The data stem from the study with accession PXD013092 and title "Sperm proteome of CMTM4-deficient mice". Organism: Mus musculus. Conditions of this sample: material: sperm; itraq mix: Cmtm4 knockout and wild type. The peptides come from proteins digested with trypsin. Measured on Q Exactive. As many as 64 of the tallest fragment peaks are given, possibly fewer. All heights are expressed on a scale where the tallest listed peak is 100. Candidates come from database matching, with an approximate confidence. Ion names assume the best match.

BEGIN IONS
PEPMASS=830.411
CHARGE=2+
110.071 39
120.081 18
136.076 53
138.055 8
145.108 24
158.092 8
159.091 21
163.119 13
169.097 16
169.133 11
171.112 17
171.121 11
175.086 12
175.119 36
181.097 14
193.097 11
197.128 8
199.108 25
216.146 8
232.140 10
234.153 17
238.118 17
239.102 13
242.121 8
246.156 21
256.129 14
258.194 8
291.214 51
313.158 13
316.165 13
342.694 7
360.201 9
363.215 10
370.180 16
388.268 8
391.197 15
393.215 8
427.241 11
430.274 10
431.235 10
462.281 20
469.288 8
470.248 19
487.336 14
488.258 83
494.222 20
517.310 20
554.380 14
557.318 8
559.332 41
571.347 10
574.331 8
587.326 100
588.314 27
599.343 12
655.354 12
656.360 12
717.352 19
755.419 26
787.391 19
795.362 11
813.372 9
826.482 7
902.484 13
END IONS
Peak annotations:
y2+: 239.102
y5+: 494.222
b1+: 216.146
b4+: 431.235
b5+: 488.258
b6+: 587.326
b8+: 755.419
b9+: 902.484
b5-H2O+: 470.248
a6+: 559.332
PTG-H2O internal: 238.118
PTG internal: 256.129
PAF internal: 316.165
F immonium: 120.081
Y immonium: 136.076
whole tag: 145.108
Shortlist:
- [iTRAQ4plex]-AGGTGVPAFYTPTGYG - very high, 99%
Mods: an iTRAQ 4-plex tag on the N-terminus
Calculated mass: 1658.8062 Da
Share of listed intensity explained: 40%
Bonds covered: 8 of 15
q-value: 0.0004
From protein: Succinyl-CoA:3-ketoacid coenzyme A transferase 2A, mitochondrial (Oxct2a, Q9JJN4)
Residues: 147-162
Protein's organism: Mus musculus
Observed mass: 1658.807 Da
Stretches of unproven order: G2-T4, P7-A8, Y10-T11, P12-G14, Y15-G16